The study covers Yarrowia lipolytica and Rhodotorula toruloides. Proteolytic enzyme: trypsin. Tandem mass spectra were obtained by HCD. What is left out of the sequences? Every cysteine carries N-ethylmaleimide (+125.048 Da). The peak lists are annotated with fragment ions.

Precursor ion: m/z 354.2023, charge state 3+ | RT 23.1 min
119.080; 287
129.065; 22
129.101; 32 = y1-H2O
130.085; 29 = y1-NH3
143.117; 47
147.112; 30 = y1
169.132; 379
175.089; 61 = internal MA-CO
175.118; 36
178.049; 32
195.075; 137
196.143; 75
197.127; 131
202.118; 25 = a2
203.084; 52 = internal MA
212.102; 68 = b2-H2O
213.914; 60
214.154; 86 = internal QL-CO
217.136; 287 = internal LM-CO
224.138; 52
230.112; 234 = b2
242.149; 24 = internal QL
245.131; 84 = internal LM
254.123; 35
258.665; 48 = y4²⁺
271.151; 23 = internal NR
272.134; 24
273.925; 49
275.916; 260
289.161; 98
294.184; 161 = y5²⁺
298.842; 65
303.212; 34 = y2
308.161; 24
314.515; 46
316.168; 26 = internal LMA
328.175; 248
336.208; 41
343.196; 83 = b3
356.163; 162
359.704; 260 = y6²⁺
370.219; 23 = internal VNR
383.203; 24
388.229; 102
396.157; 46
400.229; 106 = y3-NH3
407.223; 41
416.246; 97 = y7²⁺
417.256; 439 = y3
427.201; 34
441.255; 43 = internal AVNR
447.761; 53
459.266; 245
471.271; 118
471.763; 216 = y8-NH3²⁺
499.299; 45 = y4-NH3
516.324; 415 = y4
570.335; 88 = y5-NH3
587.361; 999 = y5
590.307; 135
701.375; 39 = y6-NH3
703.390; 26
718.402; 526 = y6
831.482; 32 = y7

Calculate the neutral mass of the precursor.
Applying (m/z − 1.00728) × 3 yields 1059.585 Da.

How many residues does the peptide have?
The peptide has 9 residues.

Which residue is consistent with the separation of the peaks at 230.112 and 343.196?
A residue mass of 113.084, that of leucine or isoleucine (L/I), matches the observed gap of 113.084.

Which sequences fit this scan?
TQLMAVNRK (very strong)

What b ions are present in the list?
b2 and b3.

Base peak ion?
Identity of m/z 587.361: y5 - the last 5 residues (AVNRK), charge 1+.

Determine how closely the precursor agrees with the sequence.
The calculated m/z is 354.2026, so the error is -0.8 ppm.